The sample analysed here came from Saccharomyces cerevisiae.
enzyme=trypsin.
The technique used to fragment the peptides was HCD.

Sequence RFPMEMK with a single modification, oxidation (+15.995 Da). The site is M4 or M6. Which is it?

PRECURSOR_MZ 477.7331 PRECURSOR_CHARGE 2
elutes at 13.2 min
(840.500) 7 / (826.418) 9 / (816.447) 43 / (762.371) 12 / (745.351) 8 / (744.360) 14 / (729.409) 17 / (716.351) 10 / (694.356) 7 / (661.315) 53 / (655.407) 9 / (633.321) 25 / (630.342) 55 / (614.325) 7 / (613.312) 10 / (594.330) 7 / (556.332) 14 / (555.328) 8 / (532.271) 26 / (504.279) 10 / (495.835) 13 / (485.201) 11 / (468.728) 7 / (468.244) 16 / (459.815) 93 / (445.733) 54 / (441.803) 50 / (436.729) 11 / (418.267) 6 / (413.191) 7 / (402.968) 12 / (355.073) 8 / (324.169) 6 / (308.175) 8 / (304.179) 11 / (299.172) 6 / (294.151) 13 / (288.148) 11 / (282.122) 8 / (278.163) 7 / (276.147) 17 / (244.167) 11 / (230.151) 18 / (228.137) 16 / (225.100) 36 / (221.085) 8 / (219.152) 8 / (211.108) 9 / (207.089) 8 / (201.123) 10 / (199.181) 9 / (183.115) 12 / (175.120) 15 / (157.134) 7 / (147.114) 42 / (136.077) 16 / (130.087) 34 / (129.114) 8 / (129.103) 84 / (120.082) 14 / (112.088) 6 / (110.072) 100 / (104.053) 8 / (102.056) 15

Fits M6, not M4: y2 at 294.151, b4 at 532.271 and b5 at 661.315. It sits on M6: RFPMEM[Oxidation]K.

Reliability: highly likely, 95%
Identified fragments:
| m/z | ion |
|---|---|
| 147.11 | y1 |
| 294.15 | y2 |
| 304.18 | b2 |
| 532.27 | b4 |
| 661.32 | b5 |
| 129.10 | y1-18 |
| 130.09 | y1-17 |
| 230.15 | y2-64 |
| 129.11 | a1 |
| 504.28 | a4 |
| 633.32 | a5 |
| 445.73 | parent-64^2+ |
| 468.73 | parent-18^2+ |
| 102.06 | immonium E |
| 104.05 | immonium M |
| 112.09 | immonium R-17 |
| 120.08 | immonium F |